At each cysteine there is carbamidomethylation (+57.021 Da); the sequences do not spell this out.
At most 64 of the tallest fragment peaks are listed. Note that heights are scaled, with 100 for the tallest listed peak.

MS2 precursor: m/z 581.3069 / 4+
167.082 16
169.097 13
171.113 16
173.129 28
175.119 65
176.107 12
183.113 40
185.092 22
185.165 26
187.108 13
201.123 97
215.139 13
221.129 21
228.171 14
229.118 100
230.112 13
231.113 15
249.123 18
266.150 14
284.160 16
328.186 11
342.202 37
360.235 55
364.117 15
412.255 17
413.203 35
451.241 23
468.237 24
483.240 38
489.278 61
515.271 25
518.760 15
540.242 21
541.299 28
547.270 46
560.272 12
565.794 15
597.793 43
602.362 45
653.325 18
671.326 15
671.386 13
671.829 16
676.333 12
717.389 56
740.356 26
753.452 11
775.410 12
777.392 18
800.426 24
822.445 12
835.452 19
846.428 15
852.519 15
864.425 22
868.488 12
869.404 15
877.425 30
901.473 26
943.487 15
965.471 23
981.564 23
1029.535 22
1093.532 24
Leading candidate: LDLVKPSVEFTGATM[Oxidation]DIEGKR - 0.99
Modified residues: oxidation on M15 | Elemental formula: C101H168N26O34S | Theoretical neutral mass: 2321.1937 Da | Mass error: +2.1 ppm | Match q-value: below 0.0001 | Protein's organism: Aliivibrio salmonicida | Observed mass: 2321.198 Da | Stretches of unproven order: L1-D2, V4-K5, P6-S7, G19-K20
Ion assignments:
- internal PS-H2O, 167.08
- internal SV-H2O, 169.10
- y1+, 175.12
- internal PS, 185.09
- internal SV, 187.11
- a2+, 201.12
- internal FT-CO, 221.13
- internal VK, 228.17
- b2+, 229.12
- internal TGA, 230.11
- internal FT-H2O, 231.11
- internal FT, 249.12
- internal PSV-H2O, 266.15
- internal PSV, 284.16
- internal DLV, 328.19
- b3+, 342.20
- y3+, 360.24
- internal TM[Oxidation]D, 364.12
- internal VKPS, 412.26
- internal PSVE, 413.20
- y8-CH4SO++, 451.24
- y8++, 483.24
- y4+, 489.28
- y10-CH4SO++, 515.27
- y9++, 518.76
- y10++, 547.27
- internal PSVEF, 560.27
- y11-CH4SO++, 565.79
- y11++, 597.79
- y5+, 602.36
- y12++, 671.33
- y12++ M+1, 671.83
- y6+, 717.39
- b7+, 753.45
- y7-CH4SO+, 800.43
- b8+, 852.52
- y7+, 864.43
- y16++, 877.43
- y8-CH4SO+, 901.47
- y8+, 965.47
- b9+, 981.56
- y10-CH4SO+, 1029.54
- y10+, 1093.53

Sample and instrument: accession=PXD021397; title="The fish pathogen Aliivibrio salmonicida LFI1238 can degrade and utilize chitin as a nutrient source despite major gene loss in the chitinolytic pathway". Biological source: Aliivibrio salmonicida LFI1238. Experimental condition: strain: LFI1238; medium: minimal medium with 1% beta-chitin as sole carbon source; time: mid-exponential phase. Digestion protease: trypsin. Setup: Q Exactive, HCD.